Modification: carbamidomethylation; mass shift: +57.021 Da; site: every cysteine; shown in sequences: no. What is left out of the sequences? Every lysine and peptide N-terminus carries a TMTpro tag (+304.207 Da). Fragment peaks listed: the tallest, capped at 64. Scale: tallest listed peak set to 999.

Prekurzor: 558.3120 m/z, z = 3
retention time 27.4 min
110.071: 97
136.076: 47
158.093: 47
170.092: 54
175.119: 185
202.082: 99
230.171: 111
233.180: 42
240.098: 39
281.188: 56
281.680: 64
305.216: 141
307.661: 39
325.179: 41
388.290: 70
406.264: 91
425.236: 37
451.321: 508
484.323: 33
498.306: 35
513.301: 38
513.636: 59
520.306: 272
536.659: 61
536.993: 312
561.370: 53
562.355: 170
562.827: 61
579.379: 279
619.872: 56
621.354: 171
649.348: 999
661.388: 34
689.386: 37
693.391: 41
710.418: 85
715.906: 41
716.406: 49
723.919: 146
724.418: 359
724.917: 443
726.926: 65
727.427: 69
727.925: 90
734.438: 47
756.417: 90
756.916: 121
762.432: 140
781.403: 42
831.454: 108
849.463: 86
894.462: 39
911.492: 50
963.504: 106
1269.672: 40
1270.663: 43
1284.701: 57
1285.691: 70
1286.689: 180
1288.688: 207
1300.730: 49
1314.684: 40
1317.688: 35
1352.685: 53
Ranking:
1. TNEISNMQK (prob. 0.99)
Mods: only the fixed ones; Chemical formula: C58[13C]14H123N15[15N]4O23S; Calculated mass: 1671.9111 Da; Error: +1.8 ppm; Explained intensity: 48%; Backbone bonds with an ion: 8 of 8; Source protein: Centromere-associated protein E (CENPE, Q02224); Order not shown by the fragments: none
Peak labels: [(649.348, "b3"), (451.321, "y1"), (579.379, "y2"), (520.306, "b2"), (621.354, "a3"), (562.355, "y2-NH3"), (305.216, "cleaved tag"), (762.432, "b4"), (831.454, "b5-H2O"), (963.504, "b6"), (202.082, "SN internal"), (406.264, "b1"), (849.463, "b5"), (710.418, "y3"), (281.680, "y2-NH3++"), (561.370, "y2-H2O"), (911.492, "y5"), (734.438, "a4"), (693.391, "y3-NH3"), (894.462, "y5-NH3")]

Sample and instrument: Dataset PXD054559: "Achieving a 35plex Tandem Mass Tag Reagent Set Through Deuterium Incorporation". The biological source of the sample is Homo sapiens. Sample conditions: material: cells. The proteins underwent trypsin digestion. Ions fragmented via HCD.